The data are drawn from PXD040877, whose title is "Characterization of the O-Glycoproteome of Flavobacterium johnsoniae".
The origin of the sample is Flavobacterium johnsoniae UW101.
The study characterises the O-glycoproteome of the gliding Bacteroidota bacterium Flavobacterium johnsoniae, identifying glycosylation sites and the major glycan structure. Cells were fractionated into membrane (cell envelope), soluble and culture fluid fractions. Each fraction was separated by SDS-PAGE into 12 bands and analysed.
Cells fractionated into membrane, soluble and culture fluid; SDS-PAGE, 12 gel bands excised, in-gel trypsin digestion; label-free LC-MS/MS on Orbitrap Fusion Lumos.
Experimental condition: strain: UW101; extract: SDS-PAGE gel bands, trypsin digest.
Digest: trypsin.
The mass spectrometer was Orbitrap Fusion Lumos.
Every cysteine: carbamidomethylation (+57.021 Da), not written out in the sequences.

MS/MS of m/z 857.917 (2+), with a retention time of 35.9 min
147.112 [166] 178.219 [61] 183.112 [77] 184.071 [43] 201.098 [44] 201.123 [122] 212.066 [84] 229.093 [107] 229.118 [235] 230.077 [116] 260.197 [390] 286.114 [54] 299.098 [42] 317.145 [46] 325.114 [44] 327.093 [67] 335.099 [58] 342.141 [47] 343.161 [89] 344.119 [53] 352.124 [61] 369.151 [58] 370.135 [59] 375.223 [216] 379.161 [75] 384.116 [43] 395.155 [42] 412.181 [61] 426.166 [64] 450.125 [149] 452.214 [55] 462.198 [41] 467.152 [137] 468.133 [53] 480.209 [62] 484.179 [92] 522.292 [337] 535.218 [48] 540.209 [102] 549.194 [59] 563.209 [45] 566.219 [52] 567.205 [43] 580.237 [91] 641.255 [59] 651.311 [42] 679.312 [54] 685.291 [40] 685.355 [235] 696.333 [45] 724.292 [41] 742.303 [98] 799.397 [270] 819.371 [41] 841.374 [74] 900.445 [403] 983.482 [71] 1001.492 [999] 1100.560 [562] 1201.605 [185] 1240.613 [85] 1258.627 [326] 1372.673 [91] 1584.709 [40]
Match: IDNNGTVTTNYFDLK [confident, 99%]
Modifications: none
Theoretical neutral mass: 1713.8210 Da
Matched intensity: 72%
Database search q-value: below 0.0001
Protein: Secretion system C-terminal sorting domain-containing protein (Fjoh_1269, A5FKG0)
Taxon: Flavobacterium johnsoniae
Observed mass: 1713.819 Da
Order not fixed by the main ion series: I1-D2
Fragment ions: {"y(1)+": 147.112, "internal-NN-CO": 201.098, "a(2)+": 201.123, "internal-NN": 229.093, "b(2)+": 229.118, "internal-DN": 230.077, "y(2)+": 260.197, "internal-NNG": 286.114, "internal-TTN": 317.145, "b(3)+": 343.161, "internal-DNN": 344.119, "y(3)+": 375.223, "internal-TNY": 379.161, "internal-YFD": 426.166, "internal-TTNY": 480.209, "y(4)+": 522.292, "internal-NYFD": 540.209, "y(5)+": 685.355, "b(7)-H2O+": 696.333, "y(6)+": 799.397, "y(7)+": 900.445, "y(8)-H2O+": 983.482, "y(8)+": 1001.492, "y(9)+": 1100.560, "y(10)+": 1201.605, "y(11)-H2O+": 1240.613, "y(11)+": 1258.627, "y(12)+": 1372.673, "y(14)-NH3+": 1584.709}